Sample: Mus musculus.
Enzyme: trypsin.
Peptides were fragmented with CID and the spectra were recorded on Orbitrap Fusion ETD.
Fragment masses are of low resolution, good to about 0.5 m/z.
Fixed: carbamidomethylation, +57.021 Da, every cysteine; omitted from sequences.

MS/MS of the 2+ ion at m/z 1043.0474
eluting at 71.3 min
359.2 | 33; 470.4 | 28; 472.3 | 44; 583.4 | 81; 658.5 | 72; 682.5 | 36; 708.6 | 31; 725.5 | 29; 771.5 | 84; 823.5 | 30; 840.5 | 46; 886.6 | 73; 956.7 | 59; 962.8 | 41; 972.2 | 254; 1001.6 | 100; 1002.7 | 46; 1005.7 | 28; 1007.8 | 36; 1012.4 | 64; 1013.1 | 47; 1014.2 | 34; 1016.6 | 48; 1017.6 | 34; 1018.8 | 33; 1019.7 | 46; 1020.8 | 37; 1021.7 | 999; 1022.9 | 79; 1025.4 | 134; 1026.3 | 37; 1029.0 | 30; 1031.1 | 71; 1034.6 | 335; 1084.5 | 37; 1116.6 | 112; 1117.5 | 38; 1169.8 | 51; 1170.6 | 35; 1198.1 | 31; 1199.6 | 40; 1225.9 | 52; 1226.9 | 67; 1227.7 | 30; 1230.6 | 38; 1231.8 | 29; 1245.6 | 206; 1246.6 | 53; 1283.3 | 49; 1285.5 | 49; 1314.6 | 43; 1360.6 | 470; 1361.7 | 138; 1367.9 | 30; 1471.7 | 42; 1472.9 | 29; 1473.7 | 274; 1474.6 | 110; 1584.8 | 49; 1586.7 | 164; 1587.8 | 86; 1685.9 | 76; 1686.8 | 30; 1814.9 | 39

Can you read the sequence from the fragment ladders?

Precursor m/z = 1043.0474, charge = 2+, neutral mass = 2084.080 Da.

The y ladder begins at 19.018 (water plus a proton) and is read from the C-terminus:
y ion 359.2: +340.2 = residues not identified by this step
y ion 472.3: +113.1 = L/I
y ion 658.5: +186.2 = W
y ion 771.5: +113.0 = L/I
y ion 886.6: +115.1 = D
y ion 1001.6: +115.0 = D
y ion 1116.6: +115.0 = D
y ion 1245.6: +129.0 = E
y ion 1360.6: +115.0 = D
y ion 1473.7: +113.1 = L/I
y ion 1586.7: +113.0 = L/I
y ion 1685.9: +99.2 = V
y ion 1814.9: +129.0 = E
Last y ion to MH+: 270.2 = a mass that would fit N + R

Stepping through the b ions from the N-terminus, beginning from a proton (1.007):
b ion 725.5: +724.5 = residues not identified by this step
b ion 840.5: +115.0 = D
b ion 1084.5: +244.0 = a mass that would fit D + E, or F + P, or L/I + M, or M(+15.99) + P
b ion 1199.6: +115.1 = D
b ion 1314.6: +115.0 = D

These steps get as far as <gap 270.2>EVLLDEDDDLWL<gap 340.2>, leaving the gaps open. Read L as L or I.

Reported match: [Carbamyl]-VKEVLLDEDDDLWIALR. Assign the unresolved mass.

270.2 = [Carbamyl]-VK (calculated 270.169)
340.2 = ALR (calculated 340.222)
Total: 2084.079 Da calculated, 2084.080 Da from the precursor.

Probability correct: 0.90
What each peak is:
m/z 359.2: y3
m/z 472.3: y4
m/z 658.5: y5
m/z 708.6: b6-17
m/z 725.5: b6
m/z 771.5: y6
m/z 823.5: b7-17
m/z 840.5: b7
m/z 886.6: y7
m/z 972.2: y16^2
m/z 1001.6: y8
m/z 1002.7: y8+i
m/z 1084.5: b9
m/z 1116.6: y9
m/z 1117.5: y9+i
m/z 1199.6: b10
m/z 1245.6: y10
m/z 1246.6: y10+i
m/z 1314.6: b11
m/z 1360.6: y11
m/z 1361.7: y11+i
m/z 1473.7: y12
m/z 1474.6: y12+i
m/z 1586.7: y13
m/z 1587.8: y13+i
m/z 1685.9: y14
m/z 1686.8: y14+i
m/z 1814.9: y15